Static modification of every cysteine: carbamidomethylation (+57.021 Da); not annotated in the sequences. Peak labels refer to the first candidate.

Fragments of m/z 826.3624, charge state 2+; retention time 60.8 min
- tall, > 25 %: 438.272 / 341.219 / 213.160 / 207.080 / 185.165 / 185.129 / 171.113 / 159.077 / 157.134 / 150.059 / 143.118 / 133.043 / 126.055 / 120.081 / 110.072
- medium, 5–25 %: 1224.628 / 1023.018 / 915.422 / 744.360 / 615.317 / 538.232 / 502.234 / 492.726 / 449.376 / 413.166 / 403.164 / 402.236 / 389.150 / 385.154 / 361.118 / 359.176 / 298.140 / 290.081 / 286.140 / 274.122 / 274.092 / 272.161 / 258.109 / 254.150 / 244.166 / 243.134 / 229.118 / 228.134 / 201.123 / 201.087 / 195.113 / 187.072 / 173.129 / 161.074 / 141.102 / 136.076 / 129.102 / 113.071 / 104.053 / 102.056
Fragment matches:
y1: 150.059
y2: 207.080
b2: 213.160
b4: 502.234
b5: 615.317
b6: 744.360
b8: 915.422
y4-H2O: 359.176
a2: 185.165
GLG internal: 228.134
AEG internal: 258.109
CAE internal: 361.118
ECL-H2O internal: 385.154
VEC internal: 389.150
ECL internal: 403.164
immonium E: 102.056
immonium M: 104.053
immonium C(cam): 133.043
Best hit: LVECLEGNCAEGLGM
Confidence: confident
Modifications: only the fixed ones
Monoisotopic mass: 1650.7052 Da
Precursor error: +3.1 ppm
Cleavage: one end was not made by the enzyme
Residues whose order the peaks leave open: L1-V2, E3-C4, G7-N8, C9-L13

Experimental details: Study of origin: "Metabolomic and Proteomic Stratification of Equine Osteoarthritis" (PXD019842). Sample source (organism): Equus caballus. The sample: material: synovial fluid; extract: ProteoMiner depleted. The protein sample was treated with trypsin for digestion. Mass spectrometer used: Q Exactive.